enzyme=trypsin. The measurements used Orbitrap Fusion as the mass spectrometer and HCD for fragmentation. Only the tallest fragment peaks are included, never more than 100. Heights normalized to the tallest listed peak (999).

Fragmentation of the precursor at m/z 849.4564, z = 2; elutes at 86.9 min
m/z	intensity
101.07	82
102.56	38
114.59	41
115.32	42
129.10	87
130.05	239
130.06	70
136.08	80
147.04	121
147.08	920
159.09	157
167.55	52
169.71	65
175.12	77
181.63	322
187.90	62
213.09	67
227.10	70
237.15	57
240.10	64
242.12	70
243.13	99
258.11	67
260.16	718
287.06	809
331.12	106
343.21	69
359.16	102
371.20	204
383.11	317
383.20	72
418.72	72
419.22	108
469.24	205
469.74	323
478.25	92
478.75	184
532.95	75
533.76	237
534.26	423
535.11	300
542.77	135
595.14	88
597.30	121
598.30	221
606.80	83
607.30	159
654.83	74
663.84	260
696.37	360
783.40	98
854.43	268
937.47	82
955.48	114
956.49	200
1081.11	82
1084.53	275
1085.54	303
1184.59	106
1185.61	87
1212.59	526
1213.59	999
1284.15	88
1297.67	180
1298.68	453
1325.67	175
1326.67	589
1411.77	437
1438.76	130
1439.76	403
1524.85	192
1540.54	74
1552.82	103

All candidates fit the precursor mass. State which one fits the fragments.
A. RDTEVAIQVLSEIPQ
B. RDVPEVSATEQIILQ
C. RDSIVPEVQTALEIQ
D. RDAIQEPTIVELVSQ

B fits best.

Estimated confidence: firm
Peak assignments: Imm-Q (101.07), y1-NH3 (130.05), y1 (147.08), y2-NH3 (243.13), y2 (260.16), a3 (343.21), int(TEQ) (359.16), b3 (371.20), b7-H2O²⁺ (383.20), b8-H2O²⁺ (418.72), b9-H2O²⁺ (469.24), b9²⁺ (478.25), b10-H2O²⁺ (533.76), b10²⁺ (542.77), b5 (597.30), b11²⁺ (606.80), b12-NH3²⁺ (654.83), b6 (696.37), b7 (783.40), b8 (854.43), b9-H2O (937.47), b9 (955.48), b10 (1084.53), b10 iso1 (1085.54), a11 (1184.59), b11 (1212.59), a12 (1297.67), b12 (1325.67), b13 (1438.76)